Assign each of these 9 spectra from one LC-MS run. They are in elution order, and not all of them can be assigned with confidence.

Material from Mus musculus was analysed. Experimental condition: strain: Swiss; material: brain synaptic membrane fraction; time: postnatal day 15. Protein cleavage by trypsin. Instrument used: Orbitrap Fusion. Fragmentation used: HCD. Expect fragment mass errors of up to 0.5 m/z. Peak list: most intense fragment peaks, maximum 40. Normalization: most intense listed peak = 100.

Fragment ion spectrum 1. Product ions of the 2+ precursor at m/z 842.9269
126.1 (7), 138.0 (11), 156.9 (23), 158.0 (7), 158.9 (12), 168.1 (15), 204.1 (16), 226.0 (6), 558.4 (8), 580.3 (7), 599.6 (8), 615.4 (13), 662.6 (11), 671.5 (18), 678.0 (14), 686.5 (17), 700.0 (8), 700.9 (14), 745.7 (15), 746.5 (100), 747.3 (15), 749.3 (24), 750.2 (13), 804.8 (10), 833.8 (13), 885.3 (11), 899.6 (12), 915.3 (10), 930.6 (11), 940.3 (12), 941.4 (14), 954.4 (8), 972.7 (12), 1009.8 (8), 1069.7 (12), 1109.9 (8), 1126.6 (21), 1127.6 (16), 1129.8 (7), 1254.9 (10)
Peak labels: 686.5 = y7, 972.7 = y10 +GTQ, 1069.7 = y11 +P, 599.6 = y13++ +AG, 1254.9 = y14 +G, 671.5 = y15++ +S, 700.0 = y16++ +G, 662.6 = y15-H2O++, 746.5 = b18-H2O++, 615.4 = b8 or y6, 1126.6 = b14 or y12, 833.8 = precursor-H2O++
Interpretation: GEVGSGAGPGTQAGPSAKR isolated at M+1 (high, 99%)

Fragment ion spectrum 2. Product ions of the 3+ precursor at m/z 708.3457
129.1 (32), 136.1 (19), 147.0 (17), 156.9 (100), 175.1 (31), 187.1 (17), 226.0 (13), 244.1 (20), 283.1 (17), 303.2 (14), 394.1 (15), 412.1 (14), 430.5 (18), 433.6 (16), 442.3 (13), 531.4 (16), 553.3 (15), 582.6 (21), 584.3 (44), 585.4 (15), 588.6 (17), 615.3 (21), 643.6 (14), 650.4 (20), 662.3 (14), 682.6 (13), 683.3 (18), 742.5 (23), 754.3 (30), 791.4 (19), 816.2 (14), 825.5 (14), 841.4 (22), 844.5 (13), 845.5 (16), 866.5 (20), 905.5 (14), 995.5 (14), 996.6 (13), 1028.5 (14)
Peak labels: 175.1 = y1 +R, 303.2 = y2 +K, 662.3 = y5 +MVE, 866.5 = y7 +CT, 995.5 = y8 +E, 244.1 = b2 +KD, 683.3 = b6, 1028.5 = b9 +DDD, 156.9 = y1-H2O, 226.0 = b2-H2O, 442.3 = b4 or y11+++
Interpretation: KDVVIQDDDVECTMVEKR isolated at M+1 (high, 99%)

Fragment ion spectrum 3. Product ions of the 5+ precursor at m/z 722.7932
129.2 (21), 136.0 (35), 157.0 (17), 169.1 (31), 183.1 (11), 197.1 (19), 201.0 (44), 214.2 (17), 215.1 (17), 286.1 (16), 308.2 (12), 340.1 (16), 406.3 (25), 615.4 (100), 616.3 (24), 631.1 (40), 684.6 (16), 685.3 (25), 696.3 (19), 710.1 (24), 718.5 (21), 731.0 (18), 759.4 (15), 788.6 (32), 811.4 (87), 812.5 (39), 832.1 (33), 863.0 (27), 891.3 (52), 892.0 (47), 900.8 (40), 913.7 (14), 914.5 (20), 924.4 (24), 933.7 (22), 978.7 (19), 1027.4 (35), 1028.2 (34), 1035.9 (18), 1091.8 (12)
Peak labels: 615.4 = y5, 308.2 = y5++, 811.4 = y7 +PV, 406.3 = y7++, 913.7 = b16++, 1027.4 = b18++ +EV, 1091.8 = b19++ +K, 863.0 = b23+++, 933.7 = b25+++ +IV, 129.2 = y1-H2O, 696.3 = y6-H2O, 201.0 = a2, 900.8 = b24+++ or y24+++, 616.3 = y5 isotope, 812.5 = y7 isotope
Interpretation: DIDVVRPNIVKHPLTQEVKECDGIVPVPLEEK isolated at M+1 (low, 60%); else none of these (low, 40%)

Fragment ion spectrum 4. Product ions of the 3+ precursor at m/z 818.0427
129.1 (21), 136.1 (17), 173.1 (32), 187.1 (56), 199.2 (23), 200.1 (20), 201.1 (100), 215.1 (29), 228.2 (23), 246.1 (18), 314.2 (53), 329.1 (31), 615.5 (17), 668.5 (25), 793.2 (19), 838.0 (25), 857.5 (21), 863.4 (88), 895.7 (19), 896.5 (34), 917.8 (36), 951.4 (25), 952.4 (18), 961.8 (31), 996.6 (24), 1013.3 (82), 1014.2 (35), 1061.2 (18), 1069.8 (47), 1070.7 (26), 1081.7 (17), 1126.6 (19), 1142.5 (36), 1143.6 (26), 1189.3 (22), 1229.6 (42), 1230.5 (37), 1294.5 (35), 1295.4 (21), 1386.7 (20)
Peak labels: 1142.5 = y9, 1229.6 = y10 +S, 615.5 = y10++, 895.7 = y16++, 961.8 = y17++ +M, 1013.3 = y18++ +C, 1069.8 = y19++ +L, 201.1 = b2 +AE, 314.2 = b3 +I, 129.1 = y1-H2O, 173.1 = a2, 136.1 = immonium Y, 1143.6 = y9 isotope, 1230.5 = y10 isotope
Interpretation: AEILCMGNSFGVSPTMDKEYMK isolated at M+1 (medium, 80%); else AEILCMGN[Deamidated]SFGVSPTMDKEYMK (very low, 5%)
Deamidation and a 13C precursor both add about 1 Da.

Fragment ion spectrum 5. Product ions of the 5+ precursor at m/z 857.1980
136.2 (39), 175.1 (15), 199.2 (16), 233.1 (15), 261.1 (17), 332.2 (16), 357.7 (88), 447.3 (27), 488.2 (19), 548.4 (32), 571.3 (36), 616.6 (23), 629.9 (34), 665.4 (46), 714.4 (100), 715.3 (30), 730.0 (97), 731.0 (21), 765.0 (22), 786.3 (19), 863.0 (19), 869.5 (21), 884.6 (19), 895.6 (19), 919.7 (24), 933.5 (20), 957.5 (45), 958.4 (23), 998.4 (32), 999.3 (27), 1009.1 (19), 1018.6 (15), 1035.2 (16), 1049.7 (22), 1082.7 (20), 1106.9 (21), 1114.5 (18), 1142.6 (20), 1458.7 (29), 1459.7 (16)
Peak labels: 175.1 = y1 +R, 488.2 = y4 +LEA, 714.4 = y6 +PE, 357.7 = y6++, 957.5 = y9 +GDA, 1049.7 = y18++, 1106.9 = y20++ +GG, 261.1 = b2 +LF, 869.5 = b7, 998.4 = b8 +E, 548.4 = b9++ +P, 629.9 = b10++ +Y, 665.4 = b11++ +A, 1458.7 = b12 +E, 730.0 = b12++, 895.6 = b15++ +PYA, 1082.7 = b19-H2O++, 233.1 = a2, 136.2 = immonium Y, 715.3 = y6 isotope, 958.4 = y9 isotope, 1459.7 = b12 isotope
Interpretation: LFHRAEDEPYAEPYADYGGLQEHVYEEIGDAPELEAR isolated at M+3 (fairly high, 90%)

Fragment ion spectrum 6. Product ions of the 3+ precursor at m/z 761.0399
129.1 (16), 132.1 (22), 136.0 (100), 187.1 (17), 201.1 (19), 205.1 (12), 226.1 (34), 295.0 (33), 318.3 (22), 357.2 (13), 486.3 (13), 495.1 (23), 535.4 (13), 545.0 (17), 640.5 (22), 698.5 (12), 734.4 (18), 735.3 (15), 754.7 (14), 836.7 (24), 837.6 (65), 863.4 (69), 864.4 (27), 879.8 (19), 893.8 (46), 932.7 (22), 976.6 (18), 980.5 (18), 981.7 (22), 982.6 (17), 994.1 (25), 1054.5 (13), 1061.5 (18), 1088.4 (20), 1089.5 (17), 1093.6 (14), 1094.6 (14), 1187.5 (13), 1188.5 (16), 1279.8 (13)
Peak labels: 132.1 = y1 +L, 295.0 = y2 +Y, 495.1 = y4 +PC, 980.5 = y8, 1093.6 = y9 +I, 734.4 = b6, 863.4 = b7 +E, 1088.4 = b9 +PQ, 545.0 = b9++, 1187.5 = b10 +V, 836.7 = b14++, 893.8 = b15++ +L, 129.1 = a1, 754.7 = precursor-H2O+++, 136.0 = immonium Y, 864.4 = b7 isotope, 1089.5 = b9 isotope
Interpretation: RYGPMEEPQVIEKDLPCYL isolated at M+1 (high, 98%)

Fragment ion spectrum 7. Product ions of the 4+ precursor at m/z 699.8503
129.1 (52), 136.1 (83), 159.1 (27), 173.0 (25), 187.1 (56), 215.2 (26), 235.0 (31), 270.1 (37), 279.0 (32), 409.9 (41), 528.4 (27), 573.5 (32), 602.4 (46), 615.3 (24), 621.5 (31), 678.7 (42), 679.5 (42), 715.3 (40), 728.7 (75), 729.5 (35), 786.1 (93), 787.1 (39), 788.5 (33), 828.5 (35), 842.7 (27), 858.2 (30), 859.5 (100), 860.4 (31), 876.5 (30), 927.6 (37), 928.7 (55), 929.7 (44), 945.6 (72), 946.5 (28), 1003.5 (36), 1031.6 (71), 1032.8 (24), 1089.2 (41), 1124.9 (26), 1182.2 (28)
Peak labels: 602.4 = y5, 715.3 = y6 +L, 828.5 = y7 +L, 927.6 = y8 +V, 621.5 = y11++ +DAK, 728.7 = y13++ +VD, 786.1 = y14++ +D, 859.5 = y15++ +F, 573.5 = y15+++, 945.6 = y17++ +GD, 1003.5 = y18++ +D, 1031.6 = y19++ +G, 1089.2 = y20++ +D, 1124.9 = y21++ +A, 1182.2 = y22++ +D, 788.5 = y22+++, 842.7 = y23+++ +Y, 270.1 = b3 +LGV, 528.4 = y9++ or y4-NH3, 136.1 = immonium Y
Interpretation: LGVYDADGDGDFDVDDAKVLLGLKER isolated at M+1 (high, 99%)

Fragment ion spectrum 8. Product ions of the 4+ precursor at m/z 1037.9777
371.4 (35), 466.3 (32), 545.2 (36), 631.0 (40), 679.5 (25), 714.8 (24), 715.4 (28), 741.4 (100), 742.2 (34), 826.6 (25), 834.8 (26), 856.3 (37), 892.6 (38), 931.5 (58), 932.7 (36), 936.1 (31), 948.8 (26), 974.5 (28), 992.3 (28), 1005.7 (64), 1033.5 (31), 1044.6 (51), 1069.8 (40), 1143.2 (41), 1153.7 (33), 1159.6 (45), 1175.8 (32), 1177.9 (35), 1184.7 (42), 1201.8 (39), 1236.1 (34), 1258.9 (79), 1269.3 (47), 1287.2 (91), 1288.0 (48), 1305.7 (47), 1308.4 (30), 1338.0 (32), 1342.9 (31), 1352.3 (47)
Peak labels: 741.4 = y7, 371.4 = y7++, 856.3 = y8 +D, 834.8 = y15++, 892.6 = y16++ +D, 948.8 = y17++ +L, 1258.9 = y22++, 1287.2 = y23++ +G, 545.2 = b5, 931.5 = b9, 466.3 = b9++, 1044.6 = b10 +L, 1159.6 = b11 +D, 631.0 = b12++ +T, 679.5 = b13-H2O++, 714.8 = b14-H2O++, 1005.7 = b19++ or y18++, 1069.8 = b20++ or y19++, 1033.5 = precursor-H2O++++, 742.2 = y7 isotope, 932.7 = b9 isotope
Interpretation: GFLRAPSSDLDTDAEGDDFELLDQSELNQLDPASSRSH isolated at M+1 (fairly high, 90%)

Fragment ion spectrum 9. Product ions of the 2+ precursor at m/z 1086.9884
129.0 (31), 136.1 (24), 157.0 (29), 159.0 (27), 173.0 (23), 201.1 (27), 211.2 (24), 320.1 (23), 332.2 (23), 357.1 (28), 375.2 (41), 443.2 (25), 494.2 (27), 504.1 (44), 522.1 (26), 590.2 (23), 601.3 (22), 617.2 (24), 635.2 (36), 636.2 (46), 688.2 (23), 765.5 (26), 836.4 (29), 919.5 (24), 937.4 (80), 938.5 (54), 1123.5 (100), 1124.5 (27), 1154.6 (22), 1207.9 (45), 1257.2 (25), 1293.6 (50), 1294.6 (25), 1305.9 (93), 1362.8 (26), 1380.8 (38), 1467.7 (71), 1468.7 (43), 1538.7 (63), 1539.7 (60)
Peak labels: 636.2 = y5, 836.4 = y7 +AE, 1123.5 = y9 +WT, 1293.6 = y11 +GL, 1380.8 = y12 +S, 1467.7 = y13 +S, 1538.7 = y14 +A, 375.2 = b4, 522.1 = b5 +F, 635.2 = b6 +L, 129.0 = y1-H2O, 357.1 = b4-H2O, 504.1 = b5-H2O, 617.2 = b6-H2O, 688.2 = b7-H2O, 494.2 = a5, 765.5 = y6 or a8, 919.5 = y8-H2O or b10-H2O, 937.4 = y8 or b10, 159.0 = immonium W, 1124.5 = y9 isotope, 1294.6 = y11 isotope, 1468.7 = y13 isotope, 1539.7 = y14 isotope
Interpretation: SN[Deamidated]GDFLASSGLWTAESDTWK (fairly high, 95%)